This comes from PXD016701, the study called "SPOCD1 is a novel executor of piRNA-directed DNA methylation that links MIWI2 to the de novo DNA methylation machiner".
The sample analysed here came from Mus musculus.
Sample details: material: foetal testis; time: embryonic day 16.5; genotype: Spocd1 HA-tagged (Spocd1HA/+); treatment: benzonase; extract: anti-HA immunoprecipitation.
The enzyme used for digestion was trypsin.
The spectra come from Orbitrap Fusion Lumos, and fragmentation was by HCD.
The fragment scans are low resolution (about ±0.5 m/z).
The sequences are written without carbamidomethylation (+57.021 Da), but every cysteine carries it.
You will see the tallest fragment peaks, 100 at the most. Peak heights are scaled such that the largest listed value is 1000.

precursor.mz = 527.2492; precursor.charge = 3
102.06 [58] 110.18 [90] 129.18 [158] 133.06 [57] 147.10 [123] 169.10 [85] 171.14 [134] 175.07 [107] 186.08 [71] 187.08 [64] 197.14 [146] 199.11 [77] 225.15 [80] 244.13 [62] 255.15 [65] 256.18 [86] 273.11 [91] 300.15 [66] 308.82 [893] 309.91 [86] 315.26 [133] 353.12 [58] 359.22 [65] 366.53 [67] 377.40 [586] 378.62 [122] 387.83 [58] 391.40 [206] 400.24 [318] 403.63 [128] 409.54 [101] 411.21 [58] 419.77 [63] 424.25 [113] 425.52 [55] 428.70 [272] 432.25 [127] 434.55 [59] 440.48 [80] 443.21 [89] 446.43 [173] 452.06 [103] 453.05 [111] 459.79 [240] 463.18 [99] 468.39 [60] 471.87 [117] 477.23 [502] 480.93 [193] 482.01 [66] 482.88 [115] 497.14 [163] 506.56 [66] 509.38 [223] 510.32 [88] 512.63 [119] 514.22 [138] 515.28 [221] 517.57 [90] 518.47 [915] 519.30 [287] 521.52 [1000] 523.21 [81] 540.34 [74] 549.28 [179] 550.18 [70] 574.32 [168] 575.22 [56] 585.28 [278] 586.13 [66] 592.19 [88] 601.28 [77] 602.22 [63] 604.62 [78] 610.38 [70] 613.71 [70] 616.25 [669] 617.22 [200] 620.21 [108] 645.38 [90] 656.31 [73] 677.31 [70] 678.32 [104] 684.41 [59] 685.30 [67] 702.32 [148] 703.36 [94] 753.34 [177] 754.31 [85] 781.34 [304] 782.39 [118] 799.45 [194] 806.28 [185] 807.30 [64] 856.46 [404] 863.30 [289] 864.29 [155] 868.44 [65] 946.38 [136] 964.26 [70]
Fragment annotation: 175.07 is y1+, 616.25 is y5+, 308.82 is y5++, 359.22 is y6++, 387.83 is y7++, 480.93 is y9++, 549.28 is y10++, 613.71 is y11++, 678.32 is y12++, 225.15 is b2+, 620.21 is b5+, 677.31 is b6+, 806.28 is b7+, 403.63 is b7++, 863.30 is b8+, 964.26 is b9+, 482.88 is b9++, 197.14 is a2+, 432.25 is y3+ or b8++, 521.52 is parent-H2O+++, 110.18 is imm(H), 617.22 is y5+ iso1, 807.30 is b7+ iso1, 864.29 is b8+ iso1
Match: [-17.0265]-QLEEHGEGTPSKER
Confidence in the match: 99%
Molecular formula: C65H102N20O26 | Calculated mass: 1578.7274 Da | Precursor mass error: -1.0 ppm | Protein: 28S rRNA (cytosine-C(5))-methyltransferase (Nsun5, Q8K4F6) | Protein positions: 317-330 | Species: Mus musculus | Order not fixed by the main ion series: Q1-L2, P10-E13